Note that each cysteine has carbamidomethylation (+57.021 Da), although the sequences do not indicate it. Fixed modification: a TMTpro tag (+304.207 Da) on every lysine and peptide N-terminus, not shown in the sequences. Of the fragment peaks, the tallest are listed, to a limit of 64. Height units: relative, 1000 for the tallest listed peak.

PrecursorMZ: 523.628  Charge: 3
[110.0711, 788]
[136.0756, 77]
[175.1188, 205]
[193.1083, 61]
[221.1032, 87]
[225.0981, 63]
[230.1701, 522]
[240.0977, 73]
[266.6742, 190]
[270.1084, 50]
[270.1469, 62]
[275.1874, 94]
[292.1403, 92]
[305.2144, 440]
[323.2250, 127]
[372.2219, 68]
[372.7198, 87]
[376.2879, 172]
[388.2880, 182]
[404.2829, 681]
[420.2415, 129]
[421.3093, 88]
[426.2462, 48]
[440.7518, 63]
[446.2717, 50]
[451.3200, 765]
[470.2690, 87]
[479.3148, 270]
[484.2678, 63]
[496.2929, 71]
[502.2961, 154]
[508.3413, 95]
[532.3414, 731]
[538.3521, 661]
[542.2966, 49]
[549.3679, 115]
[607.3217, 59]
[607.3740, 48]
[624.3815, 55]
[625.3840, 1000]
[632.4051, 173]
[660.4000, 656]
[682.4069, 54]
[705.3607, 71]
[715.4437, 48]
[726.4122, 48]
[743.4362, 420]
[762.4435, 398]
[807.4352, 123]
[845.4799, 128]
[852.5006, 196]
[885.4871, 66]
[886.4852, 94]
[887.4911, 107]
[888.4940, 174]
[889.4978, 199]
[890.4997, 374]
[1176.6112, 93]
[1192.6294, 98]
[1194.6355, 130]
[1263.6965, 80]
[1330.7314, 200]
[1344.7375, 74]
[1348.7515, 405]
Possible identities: {"VQQM[Oxidation]HSSK": "99%"}
Mods: oxidation on M4 | Formula: C54[13C]14H115N15[15N]4O20S | Matched intensity: 57% | Cleavages seen: 7 of 7 | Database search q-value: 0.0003 | Source protein: UBX domain-containing protein 4 (Ubxn4, Q8VCH8) | Protein's organism: Mus musculus
Annotated peaks: y3 625.38, H immonium 110.07, y1 451.32, b2 532.34, b1 404.28, y2 538.35, b3 660.40, intact tag 305.21, b4-CH4SO 743.44, y4 762.44, a3 632.41, a1 376.29, precursor-CH4SO+++ 502.30, y5-CH4SO 845.48, b4 807.44, y4-H2O++ 372.72, int. HS 225.10, y3-H2O 607.37

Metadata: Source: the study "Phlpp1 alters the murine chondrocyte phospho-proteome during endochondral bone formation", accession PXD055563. Source species: Mus musculus. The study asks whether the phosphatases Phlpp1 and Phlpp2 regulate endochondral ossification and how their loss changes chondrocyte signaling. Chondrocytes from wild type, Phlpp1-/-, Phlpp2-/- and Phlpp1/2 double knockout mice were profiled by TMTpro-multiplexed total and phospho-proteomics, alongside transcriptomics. Digestion of the proteins employed trypsin. The spectra were recorded on Orbitrap Fusion Lumos.